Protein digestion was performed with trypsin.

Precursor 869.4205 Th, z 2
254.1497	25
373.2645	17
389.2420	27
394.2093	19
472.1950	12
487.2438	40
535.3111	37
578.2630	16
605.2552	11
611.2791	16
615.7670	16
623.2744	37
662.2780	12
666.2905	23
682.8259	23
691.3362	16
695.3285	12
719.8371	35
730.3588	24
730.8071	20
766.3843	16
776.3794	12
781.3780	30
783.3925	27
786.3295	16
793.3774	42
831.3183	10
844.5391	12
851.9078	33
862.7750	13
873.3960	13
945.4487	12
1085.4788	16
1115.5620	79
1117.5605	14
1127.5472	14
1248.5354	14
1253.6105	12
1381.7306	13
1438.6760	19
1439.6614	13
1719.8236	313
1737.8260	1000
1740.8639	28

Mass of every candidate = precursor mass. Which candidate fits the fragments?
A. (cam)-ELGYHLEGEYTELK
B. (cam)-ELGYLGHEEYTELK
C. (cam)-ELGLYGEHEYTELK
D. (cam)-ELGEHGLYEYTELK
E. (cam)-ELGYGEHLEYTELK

Candidate D, (cam)-ELGEHGLYEYTELK. Number of matched b and y ions: 7 for A, 7 for B, 7 for C, 11 for D and 7 for E.

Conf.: 0.85
Not ruled out: E(cam)LGEHGLYEYTELK, 0.05
What each peak is (best match): 389.2420 y3; 605.2552 b5-H2O; 615.7670 b10-H2O++; 623.2744 b5; 662.2780 b6-H2O; 666.2905 b11-H2O++; 682.8259 y11-NH3++; 691.3362 y11++; 719.8371 y12++; 730.8071 b12-H2O++; 776.3794 y13++; 793.3774 b7; 945.4487 y7; 1085.4788 b9; 1115.5620 y9; 1248.5354 b10; 1438.6760 y12; 1737.8260 precursor